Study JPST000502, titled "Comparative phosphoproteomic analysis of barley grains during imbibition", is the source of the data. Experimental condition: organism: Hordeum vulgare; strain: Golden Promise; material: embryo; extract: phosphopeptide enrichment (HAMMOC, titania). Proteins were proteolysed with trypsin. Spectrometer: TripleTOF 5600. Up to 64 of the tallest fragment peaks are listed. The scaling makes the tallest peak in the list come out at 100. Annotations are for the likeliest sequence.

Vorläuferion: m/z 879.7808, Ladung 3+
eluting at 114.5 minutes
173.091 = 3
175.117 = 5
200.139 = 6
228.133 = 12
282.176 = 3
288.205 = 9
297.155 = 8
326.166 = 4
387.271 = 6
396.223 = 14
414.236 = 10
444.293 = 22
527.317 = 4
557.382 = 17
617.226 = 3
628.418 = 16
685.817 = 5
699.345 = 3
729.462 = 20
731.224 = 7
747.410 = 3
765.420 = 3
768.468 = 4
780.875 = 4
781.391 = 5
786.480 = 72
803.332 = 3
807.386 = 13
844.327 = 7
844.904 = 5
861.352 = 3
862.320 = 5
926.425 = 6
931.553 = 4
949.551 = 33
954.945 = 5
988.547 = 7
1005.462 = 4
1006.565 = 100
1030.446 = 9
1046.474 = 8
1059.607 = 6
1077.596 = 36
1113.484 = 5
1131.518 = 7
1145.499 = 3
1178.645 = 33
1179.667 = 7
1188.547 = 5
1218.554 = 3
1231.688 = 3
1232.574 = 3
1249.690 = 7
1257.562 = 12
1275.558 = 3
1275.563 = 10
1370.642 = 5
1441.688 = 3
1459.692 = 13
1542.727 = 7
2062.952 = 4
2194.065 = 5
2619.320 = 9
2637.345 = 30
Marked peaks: 1006.565 y10+ | 786.480 y8+ | 1077.596 y11+ | 949.551 y9+ | 1178.645 y12+ | 2637.345 parent+ | 444.293 y4+ | 729.462 y7+ | 557.382 y5+ | 628.418 y6+ | 396.223 b4-H2O+ | 1459.692 b14+ | 807.386 b16-H2O++ | 1257.562 b12-H2O+ | 228.133 b2+ | 414.236 b4+ | 1275.563 b12+ | 288.205 y2+ | 1030.446 b9+ | 297.155 b3-H2O+ | 1131.518 b10+ | 1249.690 y13+ | 988.547 y10-H2O+ | 1542.727 b15-H2O+ | 926.425 b18++ | 200.139 a2+ | 1059.607 y11-H2O+ | 387.271 y3+ | 844.904 b17++ | 175.117 y1+ | 1188.547 b11+ | 685.817 b13-H2O++ | 954.945 b19++ | 2194.065 b22+ | 1113.484 b10-H2O+ | 1370.642 b13-H2O+ | 1005.462 b20++ | 768.468 y8-H2O+ | 931.553 y9-H2O+ | 527.317 b5+ | 780.875 b15++ | 2062.952 b21-H2O+ | 765.420 b7+ | 1231.688 y13-H2O+ | 1441.688 b14-H2O+ | 173.091 internal AT | 747.410 b7-H2O+
Proposed peptide: NISVLTHC(+47.98)NTGSLATAGYGTALGVIR (fairly confident, 85%)
PTMs: trioxidation on C8
Formula: C111H185N33O39S
Precursor error: -0.9 ppm
Bonds covered: 21 of 25
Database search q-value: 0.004
Neutral mass: 2636.321 Da
Residues whose order the peaks leave open: N1-I2, S3-V4, T6-H7, C8-N9